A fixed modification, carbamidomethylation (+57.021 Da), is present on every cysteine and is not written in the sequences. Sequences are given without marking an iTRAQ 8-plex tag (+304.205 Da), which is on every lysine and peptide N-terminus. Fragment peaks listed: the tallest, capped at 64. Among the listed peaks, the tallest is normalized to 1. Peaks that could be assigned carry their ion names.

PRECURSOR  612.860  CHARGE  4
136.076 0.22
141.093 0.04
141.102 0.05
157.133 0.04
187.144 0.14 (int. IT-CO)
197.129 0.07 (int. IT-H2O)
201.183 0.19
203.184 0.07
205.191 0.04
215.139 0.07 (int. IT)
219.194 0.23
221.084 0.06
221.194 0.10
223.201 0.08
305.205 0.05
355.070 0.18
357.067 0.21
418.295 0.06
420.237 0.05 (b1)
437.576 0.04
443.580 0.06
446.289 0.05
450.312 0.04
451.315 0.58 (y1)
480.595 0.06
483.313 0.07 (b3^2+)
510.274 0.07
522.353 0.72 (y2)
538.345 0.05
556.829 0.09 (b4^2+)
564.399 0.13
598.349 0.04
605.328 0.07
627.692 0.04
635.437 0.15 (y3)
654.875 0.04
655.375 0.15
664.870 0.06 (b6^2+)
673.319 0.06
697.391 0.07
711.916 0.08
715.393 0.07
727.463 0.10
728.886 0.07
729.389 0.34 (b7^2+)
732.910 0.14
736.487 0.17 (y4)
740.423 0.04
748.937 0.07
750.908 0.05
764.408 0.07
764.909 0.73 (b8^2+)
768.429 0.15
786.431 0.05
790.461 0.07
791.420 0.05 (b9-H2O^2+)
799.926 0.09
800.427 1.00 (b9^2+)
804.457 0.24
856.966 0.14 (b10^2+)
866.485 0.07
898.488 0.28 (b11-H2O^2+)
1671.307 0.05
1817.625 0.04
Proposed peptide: DKLM(ox)DTEAAITLAK
Conf.: 0.99
Other possibilities: n/a
Calculated monoisotopic mass: 2447.4073 Da | Explained intensity: 54% | Neutral mass: 2447.411 Da

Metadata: Origin (species): Phaeodactylum tricornutum. The diatom Phaeodactylum tricornutum was grown under varying iron levels over a diel cycle, or under short-term nitrogen changes with different nitrogen sources. The proteome and phosphoproteome were profiled with iTRAQ labelling to find phosphorylation changes tied to nutrient status. For these measurements the instrument was LTQ Orbitrap Velos.